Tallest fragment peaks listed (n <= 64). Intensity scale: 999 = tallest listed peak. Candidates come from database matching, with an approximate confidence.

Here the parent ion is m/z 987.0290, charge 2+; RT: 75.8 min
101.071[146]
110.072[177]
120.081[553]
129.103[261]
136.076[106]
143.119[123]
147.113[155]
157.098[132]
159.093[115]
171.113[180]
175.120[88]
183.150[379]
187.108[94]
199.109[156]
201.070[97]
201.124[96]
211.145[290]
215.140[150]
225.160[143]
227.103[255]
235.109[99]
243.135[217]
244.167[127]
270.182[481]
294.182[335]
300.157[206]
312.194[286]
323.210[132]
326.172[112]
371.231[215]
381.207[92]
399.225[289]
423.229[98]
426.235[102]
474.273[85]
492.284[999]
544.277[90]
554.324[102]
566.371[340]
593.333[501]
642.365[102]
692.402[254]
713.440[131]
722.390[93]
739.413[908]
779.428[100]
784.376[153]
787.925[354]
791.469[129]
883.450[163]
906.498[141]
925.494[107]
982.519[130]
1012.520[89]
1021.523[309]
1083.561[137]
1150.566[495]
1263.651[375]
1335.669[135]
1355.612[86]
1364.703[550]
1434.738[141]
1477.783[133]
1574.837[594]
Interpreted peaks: y1 +K at 147.113, y2 +F at 294.182, y4 +PT at 492.284, y5 +T at 593.333, y6 +V at 692.402, y7 +V at 791.469, y8 +D at 906.498, y9 +D at 1021.523, y10 +E at 1150.566, y11 +L at 1263.651, y12 +T at 1364.703, y13 +L at 1477.783, y14 +P at 1574.837, y14(2+) at 787.925, b2 +VG at 157.098, b3 +L at 270.182, b4 +E at 399.225, y4-18 at 474.273, a2 at 129.103, a4 at 371.231, int(GL-28) at 143.119, int(GL) at 171.113, int(PL-28) at 183.150, int(TP) at 199.109, int(VT) at 201.124, int(PL) at 211.145, int(LT) at 215.140, int(EP) at 227.103, int(LE) at 243.135, int(GLE) at 300.157, int(PLT) at 312.194, int(PLTLE) at 554.324, imm F at 120.081
Candidates, best first:
1. VGLEPLTLEDDVVTPTFK, 0.99
Mods: none
Formula: C90H145N19O30
Error: +1.5 ppm
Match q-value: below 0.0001
Taxon: Saccharomyces cerevisiae
Neutral mass: 1972.043 Da
Stretches of unproven order: V1-G2, P15-T16

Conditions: Source species: Saccharomyces cerevisiae. Sample details: material: mitochondria; method: Orbitrap Exploris 480, DDA positive mode. Peptides were produced with trypsin as the protease.